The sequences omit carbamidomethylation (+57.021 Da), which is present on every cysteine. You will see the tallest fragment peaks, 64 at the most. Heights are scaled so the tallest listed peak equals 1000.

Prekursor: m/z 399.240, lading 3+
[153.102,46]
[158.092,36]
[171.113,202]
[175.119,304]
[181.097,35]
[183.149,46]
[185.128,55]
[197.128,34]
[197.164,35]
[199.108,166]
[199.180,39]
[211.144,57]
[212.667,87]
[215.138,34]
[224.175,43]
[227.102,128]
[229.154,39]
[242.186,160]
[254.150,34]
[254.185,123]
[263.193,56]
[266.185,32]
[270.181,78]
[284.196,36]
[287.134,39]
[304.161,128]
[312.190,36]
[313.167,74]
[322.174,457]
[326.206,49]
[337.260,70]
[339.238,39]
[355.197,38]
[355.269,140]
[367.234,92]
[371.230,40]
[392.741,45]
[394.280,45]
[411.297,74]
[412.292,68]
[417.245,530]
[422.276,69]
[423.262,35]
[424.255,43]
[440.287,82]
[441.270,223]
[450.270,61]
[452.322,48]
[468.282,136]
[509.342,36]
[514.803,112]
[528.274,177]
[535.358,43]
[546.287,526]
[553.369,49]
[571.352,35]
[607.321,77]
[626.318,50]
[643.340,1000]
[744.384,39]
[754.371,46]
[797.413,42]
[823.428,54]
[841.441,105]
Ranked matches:
* LKLPTPELER: 99%
Modifications: none
Chemical formula: C54H94N14O16
Peak labels: 643.340 -> y5, 417.245 -> y3, 546.287 -> y4, 322.174 -> y5^2, 175.119 -> y1, 171.113 -> internal PT-28, 528.274 -> y4-18, 199.108 -> internal PT, 242.186 -> b2, 355.269 -> b3, 304.161 -> y2, 227.102 -> internal PE, 841.441 -> y7, 440.287 -> internal KLPT, 313.167 -> y5-18^2, 337.260 -> b3-18, 211.144 -> internal LP, 823.428 -> y7-18, 626.318 -> y5-17, 553.369 -> b5, 452.322 -> b4, 183.149 -> internal LP-28, 535.358 -> b5-18, 224.175 -> b2-18, 744.384 -> y6, 339.238 -> internal KLP, 287.134 -> y2-17, 312.190 -> internal LPT, 158.092 -> y1-17, 181.097 -> internal PT-18

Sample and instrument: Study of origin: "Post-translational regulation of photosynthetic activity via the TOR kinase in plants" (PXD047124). Material from Nicotiana benthamiana was analysed. Sample conditions: material: leaf; treatment: biotin labelling; extract: streptavidin enrichment of biotinylated proteins. Protein cleavage by trypsin. MS/MS on Q Exactive, fragmentation by HCD.